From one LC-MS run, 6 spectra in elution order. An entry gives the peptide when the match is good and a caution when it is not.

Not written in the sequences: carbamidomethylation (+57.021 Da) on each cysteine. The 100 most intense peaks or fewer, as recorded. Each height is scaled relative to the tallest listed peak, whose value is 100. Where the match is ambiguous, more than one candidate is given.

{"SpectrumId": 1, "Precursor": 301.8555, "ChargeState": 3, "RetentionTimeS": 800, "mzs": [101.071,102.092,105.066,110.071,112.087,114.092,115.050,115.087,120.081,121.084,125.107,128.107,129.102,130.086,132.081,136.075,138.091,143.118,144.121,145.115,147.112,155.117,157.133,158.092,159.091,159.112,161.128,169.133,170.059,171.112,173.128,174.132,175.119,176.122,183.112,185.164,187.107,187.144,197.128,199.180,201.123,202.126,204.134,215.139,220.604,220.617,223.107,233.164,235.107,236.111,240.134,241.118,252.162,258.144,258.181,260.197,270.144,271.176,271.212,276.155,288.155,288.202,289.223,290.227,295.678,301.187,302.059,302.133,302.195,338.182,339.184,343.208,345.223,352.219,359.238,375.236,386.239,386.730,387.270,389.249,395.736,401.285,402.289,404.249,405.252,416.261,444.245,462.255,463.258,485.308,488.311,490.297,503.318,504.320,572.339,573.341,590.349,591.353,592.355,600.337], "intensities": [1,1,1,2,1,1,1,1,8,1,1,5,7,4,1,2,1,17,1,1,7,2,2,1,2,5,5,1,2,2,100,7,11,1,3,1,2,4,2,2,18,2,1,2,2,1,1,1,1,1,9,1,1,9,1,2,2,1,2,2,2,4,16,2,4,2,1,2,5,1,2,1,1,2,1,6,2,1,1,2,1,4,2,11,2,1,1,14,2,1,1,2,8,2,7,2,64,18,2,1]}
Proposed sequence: LSISVDK[Methyl]K (0.85)
Chemical formula: C40H74N10O13 | Precursor error: +1.1 ppm | Stretches of unproven order: none
Peak annotations: 129.102 -> y1-H2O, 130.086 -> y1-NH3, 145.115 -> y2++, 147.112 -> y1, 159.112 -> int SV-CO, 173.128 -> a2, 174.132 -> a2 13C, 183.112 -> b2-H2O, 187.107 -> int SV, 201.123 -> b2, 202.126 -> b2 13C, 252.162 -> y4++, 258.144 -> int DK[Methyl], 270.144 -> int SIS-H2O, 271.212 -> y2-H2O, 288.155 -> int SIS, 289.223 -> y2, 290.227 -> y2 13C, 295.678 -> y5++, 302.133 -> int SVD, 352.219 -> y6++, 386.239 -> y3-H2O, 386.730 -> y7-H2O++, 395.736 -> y7++, 404.249 -> y3, 405.252 -> y3 13C, 444.245 -> int SVDK[Methyl], 485.308 -> y4-H2O, 503.318 -> y4, 504.320 -> y4 13C, 572.339 -> y5-H2O, 573.341 -> y5-H2O 13C, 590.349 -> y5, 591.353 -> y5 13C, 592.355 -> y5 13C2

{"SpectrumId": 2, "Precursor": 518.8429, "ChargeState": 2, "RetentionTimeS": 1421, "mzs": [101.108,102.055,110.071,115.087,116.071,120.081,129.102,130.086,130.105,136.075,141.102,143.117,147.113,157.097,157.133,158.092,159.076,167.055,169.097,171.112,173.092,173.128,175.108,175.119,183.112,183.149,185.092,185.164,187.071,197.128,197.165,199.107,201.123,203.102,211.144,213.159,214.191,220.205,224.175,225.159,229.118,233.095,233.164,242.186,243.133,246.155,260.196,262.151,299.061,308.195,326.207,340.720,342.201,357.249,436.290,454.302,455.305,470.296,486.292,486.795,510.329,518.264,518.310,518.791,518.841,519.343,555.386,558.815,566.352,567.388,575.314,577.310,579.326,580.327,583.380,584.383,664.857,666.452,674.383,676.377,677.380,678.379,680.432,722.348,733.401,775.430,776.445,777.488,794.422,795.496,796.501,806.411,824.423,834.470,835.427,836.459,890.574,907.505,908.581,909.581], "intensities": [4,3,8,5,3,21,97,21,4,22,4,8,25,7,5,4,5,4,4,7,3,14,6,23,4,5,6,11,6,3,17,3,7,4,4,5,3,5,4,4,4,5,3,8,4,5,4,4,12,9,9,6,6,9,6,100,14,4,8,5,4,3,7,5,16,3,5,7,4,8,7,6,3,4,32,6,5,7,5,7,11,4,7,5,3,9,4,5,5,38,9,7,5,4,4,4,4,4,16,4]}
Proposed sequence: unidentified

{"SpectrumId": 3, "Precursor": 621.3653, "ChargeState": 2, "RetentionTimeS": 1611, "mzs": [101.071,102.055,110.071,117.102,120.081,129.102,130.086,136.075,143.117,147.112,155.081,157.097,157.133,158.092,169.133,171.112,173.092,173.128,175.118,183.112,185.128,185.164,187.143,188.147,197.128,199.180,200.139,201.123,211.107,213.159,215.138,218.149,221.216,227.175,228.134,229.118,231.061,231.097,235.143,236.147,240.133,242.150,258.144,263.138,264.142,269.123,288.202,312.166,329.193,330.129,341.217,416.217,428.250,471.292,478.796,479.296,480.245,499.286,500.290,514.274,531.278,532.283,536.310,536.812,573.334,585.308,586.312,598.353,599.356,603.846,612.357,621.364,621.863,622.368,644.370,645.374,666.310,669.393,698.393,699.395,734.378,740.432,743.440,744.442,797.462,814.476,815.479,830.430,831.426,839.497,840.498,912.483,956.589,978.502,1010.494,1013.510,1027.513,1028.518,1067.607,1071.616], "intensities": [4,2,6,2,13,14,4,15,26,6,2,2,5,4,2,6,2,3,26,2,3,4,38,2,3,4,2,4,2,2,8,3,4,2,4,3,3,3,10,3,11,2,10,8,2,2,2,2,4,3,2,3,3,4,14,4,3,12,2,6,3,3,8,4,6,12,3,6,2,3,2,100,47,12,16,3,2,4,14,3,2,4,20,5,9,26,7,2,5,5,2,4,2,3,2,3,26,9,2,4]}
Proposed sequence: GIDK[Methyl]AVAAVVER (0.90)
Chemical formula: C54H96N16O17 | Precursor error: +1.7 ppm | Stretches of unproven order: G1-I2, V10-E11
Peak annotations: 102.055 -> immonium E, 143.117 -> a2, 158.092 -> y1-NH3, 171.112 -> b2, 175.118 -> y1, 242.150 -> int AVA, 258.144 -> a3, 341.217 -> int VAAV, 428.250 -> b4, 471.292 -> a5, 478.796 -> y9++, 479.296 -> y9++ 13C, 499.286 -> b5, 500.290 -> b5 13C, 536.310 -> y10++, 536.812 -> y10++ 13C, 573.334 -> y5, 598.353 -> b6, 599.356 -> b6 13C, 612.357 -> p-H2O++, 621.364 -> p++, 621.863 -> p++ 13C, 622.368 -> p++ 13C2, 644.370 -> y6, 645.374 -> y6 13C, 669.393 -> b7, 740.432 -> b8, 743.440 -> y7, 744.442 -> y7 13C, 814.476 -> y8, 815.479 -> y8 13C, 839.497 -> b9, 840.498 -> b9 13C, 956.589 -> y9, 1067.607 -> b11, 1071.616 -> y10

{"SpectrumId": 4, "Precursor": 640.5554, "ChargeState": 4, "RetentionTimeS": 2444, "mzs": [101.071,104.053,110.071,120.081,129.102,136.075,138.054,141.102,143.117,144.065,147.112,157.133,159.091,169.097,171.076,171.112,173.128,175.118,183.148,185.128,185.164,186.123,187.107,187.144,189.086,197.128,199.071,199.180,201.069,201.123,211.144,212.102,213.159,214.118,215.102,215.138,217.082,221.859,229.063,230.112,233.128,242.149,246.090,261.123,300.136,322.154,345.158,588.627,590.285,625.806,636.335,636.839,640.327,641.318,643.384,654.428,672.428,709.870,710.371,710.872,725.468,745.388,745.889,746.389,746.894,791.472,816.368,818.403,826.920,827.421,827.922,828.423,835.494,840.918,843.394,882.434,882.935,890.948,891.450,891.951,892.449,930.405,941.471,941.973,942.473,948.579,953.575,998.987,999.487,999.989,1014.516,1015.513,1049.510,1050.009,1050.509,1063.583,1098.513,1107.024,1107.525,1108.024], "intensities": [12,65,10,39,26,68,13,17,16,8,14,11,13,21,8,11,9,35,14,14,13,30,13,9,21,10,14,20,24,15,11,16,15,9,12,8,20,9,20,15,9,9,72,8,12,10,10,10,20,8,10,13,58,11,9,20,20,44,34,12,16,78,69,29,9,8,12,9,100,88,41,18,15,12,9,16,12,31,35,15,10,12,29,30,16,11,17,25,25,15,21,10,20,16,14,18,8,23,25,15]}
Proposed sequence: MNVDTDTQYAFTRPVVEHMFR via the M+2 peak (0.99)
Chemical formula: C112H169N31O34S2 | Stretches of unproven order: M1-N2, T12-R13, P14-V15, V16-E17, H18-F20
Peak annotations: 101.071 -> immonium Q, 104.053 -> immonium M, 110.071 -> immonium H, 120.081 -> immonium F, 136.075 -> immonium Y, 175.118 -> y1, 186.123 -> int NV-CO, 187.107 -> int VD-CO, 189.086 -> int DT-CO, 197.128 -> int PV, 199.071 -> int DT-H2O, 212.102 -> int TQ-H2O, 214.118 -> int NV, 215.102 -> int VD, 217.082 -> int DT, 229.063 -> b2-NH3, 230.112 -> int TQ, 246.090 -> b2, 345.158 -> b3, 590.285 -> y4, 636.335 -> y10++, 636.839 -> y10++ 13C, 709.870 -> y11++, 710.371 -> y11++ 13C, 710.872 -> y11++ 13C2, 745.388 -> y12++, 745.889 -> y12++ 13C, 746.389 -> y12++ 13C2, 746.894 -> y12++ 13C3, 818.403 -> y6, 826.920 -> y13++, 827.421 -> y13++ 13C, 827.922 -> y13++ 13C2, 828.423 -> y13++ 13C3, 882.434 -> y14-NH3++, 882.935 -> y14-NH3++ 13C, 890.948 -> y14++, 891.450 -> y14++ 13C, 891.951 -> y14++ 13C2, 892.449 -> y14++ 13C3, 941.471 -> y15++, 941.973 -> y15++ 13C, 942.473 -> y15++ 13C2, 998.987 -> y16++, 999.487 -> y16++ 13C, 999.989 -> y16++ 13C2, 1014.516 -> y8, 1015.513 -> y8 13C, 1049.510 -> y17++, 1050.009 -> y17++ 13C, 1050.509 -> y17++ 13C2, 1098.513 -> y18-NH3++, 1107.024 -> y18++, 1107.525 -> y18++ 13C, 1108.024 -> y18++ 13C2

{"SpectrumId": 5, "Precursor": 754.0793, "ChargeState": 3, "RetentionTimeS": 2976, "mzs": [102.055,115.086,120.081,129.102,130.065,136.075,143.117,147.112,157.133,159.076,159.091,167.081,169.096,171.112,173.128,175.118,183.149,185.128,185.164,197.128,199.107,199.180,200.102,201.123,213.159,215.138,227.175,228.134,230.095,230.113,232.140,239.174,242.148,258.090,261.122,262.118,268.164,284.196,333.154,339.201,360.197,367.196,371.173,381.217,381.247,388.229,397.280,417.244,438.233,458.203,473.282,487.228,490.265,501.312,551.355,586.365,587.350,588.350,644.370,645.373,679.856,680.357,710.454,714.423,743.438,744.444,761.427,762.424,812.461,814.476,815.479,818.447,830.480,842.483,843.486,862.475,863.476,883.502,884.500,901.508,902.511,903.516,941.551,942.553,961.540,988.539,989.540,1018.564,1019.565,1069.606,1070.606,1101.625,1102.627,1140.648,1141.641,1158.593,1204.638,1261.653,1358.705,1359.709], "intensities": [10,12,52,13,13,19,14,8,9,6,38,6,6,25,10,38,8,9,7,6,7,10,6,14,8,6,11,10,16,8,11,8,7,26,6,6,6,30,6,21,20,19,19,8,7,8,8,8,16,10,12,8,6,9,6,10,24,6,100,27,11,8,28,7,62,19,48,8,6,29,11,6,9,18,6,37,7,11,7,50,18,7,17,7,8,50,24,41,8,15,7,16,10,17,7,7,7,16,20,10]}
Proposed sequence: VALLTAGGFAPCLSSAVGGLIER via the M+1 peak (0.99)
Chemical formula: C100H167N27O30S | Stretches of unproven order: V1-A2, T5-F9, G19-L20, I21-E22
Peak annotations: 102.055 -> immonium E, 120.081 -> immonium F, 143.117 -> a2, 157.133 -> int AL-CO, 159.076 -> int SA, 169.096 -> int AP, 171.112 -> b2, 173.128 -> int LS-CO, 175.118 -> y1, 185.128 -> int AL, 197.128 -> int LT-H2O, 199.180 -> int LL-CO, 201.123 -> int LS, 215.138 -> int LT, 227.175 -> int LL, 228.134 -> int AVG, 230.095 -> int PC-CO, 230.113 -> int TAG, 258.090 -> int PC, 262.118 -> int GGF, 284.196 -> b3, 333.154 -> int AGGF, 371.173 -> int PCL, 397.280 -> b4, 417.244 -> y3, 458.203 -> int PCLS, 551.355 -> b6-H2O, 587.350 -> y5, 588.350 -> y5 13C, 644.370 -> y6, 645.373 -> y6 13C, 679.856 -> y13++, 680.357 -> y13++ 13C, 743.438 -> y7, 744.444 -> y7 13C, 812.461 -> b9-H2O, 814.476 -> y8, 815.479 -> y8 13C, 830.480 -> b9, 883.502 -> b10-H2O, 884.500 -> b10-H2O 13C, 901.508 -> b10, 902.511 -> b10 13C, 903.516 -> b10 13C2, 988.539 -> y10, 989.540 -> y10 13C, 1101.625 -> y11, 1102.627 -> y11 13C, 1158.593 -> b12, 1261.653 -> y12, 1358.705 -> b14, 1359.709 -> b14 13C

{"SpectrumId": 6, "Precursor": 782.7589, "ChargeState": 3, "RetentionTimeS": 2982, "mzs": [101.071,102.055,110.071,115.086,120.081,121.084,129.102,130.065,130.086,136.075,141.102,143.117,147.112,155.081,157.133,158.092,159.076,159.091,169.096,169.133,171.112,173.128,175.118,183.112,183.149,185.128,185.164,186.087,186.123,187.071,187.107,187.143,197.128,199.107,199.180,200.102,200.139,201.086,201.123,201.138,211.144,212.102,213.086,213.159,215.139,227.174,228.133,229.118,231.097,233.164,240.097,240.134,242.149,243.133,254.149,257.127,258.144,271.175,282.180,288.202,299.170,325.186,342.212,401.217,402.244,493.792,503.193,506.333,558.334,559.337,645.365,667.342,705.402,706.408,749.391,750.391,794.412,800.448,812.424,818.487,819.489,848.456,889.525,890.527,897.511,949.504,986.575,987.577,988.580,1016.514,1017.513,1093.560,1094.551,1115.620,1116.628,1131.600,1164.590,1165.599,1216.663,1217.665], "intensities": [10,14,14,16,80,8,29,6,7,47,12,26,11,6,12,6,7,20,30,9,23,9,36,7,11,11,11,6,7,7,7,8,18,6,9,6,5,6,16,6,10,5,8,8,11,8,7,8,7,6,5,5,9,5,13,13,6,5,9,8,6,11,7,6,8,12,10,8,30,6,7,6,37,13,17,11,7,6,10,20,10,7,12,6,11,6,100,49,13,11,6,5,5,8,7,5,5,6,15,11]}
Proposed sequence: GLAGAGGASAVFGITEPAIFGVNLR via the M+1 peak (0.99)
Chemical formula: C106H169N29O31 | Stretches of unproven order: G1-L2, A5-V11, F12-G13, G21-V22
Peak annotations: 102.055 -> immonium E, 120.081 -> immonium F, 121.084 -> immonium F 13C, 143.117 -> a2, 158.092 -> y1-NH3, 171.112 -> b2, 175.118 -> y1, 186.087 -> int GAG, 200.102 -> int AGA, 240.134 -> int SAV-H2O, 242.149 -> b3, 258.144 -> int SAV, 271.175 -> y2-NH3, 282.180 -> int PAI, 288.202 -> y2, 299.170 -> b4, 402.244 -> y3, 493.792 -> y9++, 558.334 -> y5, 559.337 -> y5 13C, 705.402 -> y6, 706.408 -> y6 13C, 794.412 -> b11-H2O, 812.424 -> b11, 818.487 -> y7, 819.489 -> y7 13C, 889.525 -> y8, 890.527 -> y8 13C, 986.575 -> y9, 987.577 -> y9 13C, 988.580 -> y9 13C2, 1016.514 -> b13, 1017.513 -> b13 13C, 1115.620 -> y10, 1116.628 -> y10 13C, 1216.663 -> y11, 1217.665 -> y11 13C

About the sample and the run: Sample conditions: organism: Homo sapiens; material: ancient dental calculus; protein fraction: insoluble (GuHCl). Protein digestion was performed with trypsin.